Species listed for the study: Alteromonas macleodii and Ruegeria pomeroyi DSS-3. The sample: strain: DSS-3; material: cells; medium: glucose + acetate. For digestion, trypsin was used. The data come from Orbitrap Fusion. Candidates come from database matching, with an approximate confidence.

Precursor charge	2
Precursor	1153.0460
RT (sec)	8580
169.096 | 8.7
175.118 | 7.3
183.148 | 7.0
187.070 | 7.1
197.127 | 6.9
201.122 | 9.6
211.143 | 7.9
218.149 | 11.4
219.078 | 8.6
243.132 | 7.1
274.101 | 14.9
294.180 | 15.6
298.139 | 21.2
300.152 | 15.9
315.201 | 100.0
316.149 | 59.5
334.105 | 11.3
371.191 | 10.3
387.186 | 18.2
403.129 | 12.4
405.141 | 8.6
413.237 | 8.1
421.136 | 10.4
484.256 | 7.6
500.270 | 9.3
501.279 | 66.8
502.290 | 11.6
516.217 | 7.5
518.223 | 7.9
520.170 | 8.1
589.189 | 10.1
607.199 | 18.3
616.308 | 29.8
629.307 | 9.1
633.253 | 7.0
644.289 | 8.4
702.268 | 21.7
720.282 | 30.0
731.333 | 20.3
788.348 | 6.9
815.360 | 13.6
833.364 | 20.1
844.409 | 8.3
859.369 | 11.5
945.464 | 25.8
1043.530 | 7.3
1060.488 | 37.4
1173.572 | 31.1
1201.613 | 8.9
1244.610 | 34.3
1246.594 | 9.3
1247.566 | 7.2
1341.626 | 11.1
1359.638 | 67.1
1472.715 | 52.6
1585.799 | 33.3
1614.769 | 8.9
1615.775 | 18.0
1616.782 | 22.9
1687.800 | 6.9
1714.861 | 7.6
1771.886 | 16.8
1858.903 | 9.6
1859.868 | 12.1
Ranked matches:
1. ISDMSGELLDALDTLDDWPAK - high
Formula: C100H157N23O37S | Monoisotopic mass: 2304.0831 Da | Precursor error: -2.5 ppm | Matched intensity: 74% | Taxon: Ruegeria pomeroyi | Observed mass: 2304.077 Da
Fragment annotation:
mz,ion
169.096,PA internal
187.070,GE internal
201.122,b2
218.149,y2
219.078,MS internal
243.132,EL internal
274.101,SGE internal
298.139,b3-18
300.152,GEL internal
315.201,y3
316.149,b3
334.105,SDM internal
387.186,SGEL internal
405.141,MSGE internal
413.237,GELL internal
421.136,SDMS internal
484.256,y4-17
501.279,y4
616.308,y5
702.268,b7-18
720.282,b7
731.333,y6
815.360,b8-18
833.364,b8
844.409,y7
945.464,y8
1060.488,y9
1173.572,y10
1244.610,y11
1341.626,y12-18
1359.638,y12
1472.715,y13
1585.799,y14
1714.861,y15
1858.903,y17